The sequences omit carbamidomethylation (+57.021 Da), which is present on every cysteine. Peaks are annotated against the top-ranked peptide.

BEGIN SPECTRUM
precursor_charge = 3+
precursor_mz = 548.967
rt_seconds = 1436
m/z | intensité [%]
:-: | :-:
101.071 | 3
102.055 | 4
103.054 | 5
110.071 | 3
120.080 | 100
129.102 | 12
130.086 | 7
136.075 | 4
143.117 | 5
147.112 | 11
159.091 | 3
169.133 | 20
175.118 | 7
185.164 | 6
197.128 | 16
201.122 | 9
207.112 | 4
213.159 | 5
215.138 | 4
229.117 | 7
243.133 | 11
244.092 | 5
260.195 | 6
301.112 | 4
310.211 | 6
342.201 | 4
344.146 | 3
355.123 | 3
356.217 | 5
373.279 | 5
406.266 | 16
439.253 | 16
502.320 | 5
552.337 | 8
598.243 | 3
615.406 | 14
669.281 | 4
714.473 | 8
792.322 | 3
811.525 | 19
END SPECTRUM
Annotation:
147.112  y1+ +K
260.195  y2+ +L
373.279  y3+ +I
502.320  y4+ +E
615.406  y5+ +I
714.473  y6+ +V
811.525  y7+ +P
406.266  y7++
229.117  b2+ +VE
344.146  b3+ +D
129.102  y1-H2O+
130.086  y1-NH3+
669.281  b7-H2O+
201.122  a2+
169.133  internal PV-CO
185.164  internal VI-CO
197.128  internal PV
213.159  internal VI
215.138  internal IE-CO
243.133  internal IE
244.092  internal DQ
301.112  internal DQG
310.211  internal PVI
342.201  internal VIE
356.217  internal IEI
439.253  internal PVIE
552.337  internal PVIEI
101.071  imm. Q
102.055  imm. E
120.080  imm. F
Best hit: VEDQGASFPVIEILK (99%)
Bond coverage: 9 of 14
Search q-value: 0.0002
Precursor neutral mass: 1643.879 Da
Residues whose order the peaks leave open: V1-E2, Q4-F8

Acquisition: Proteins were proteolysed with trypsin. How were the spectra acquired? On Q Exactive HF, using HCD.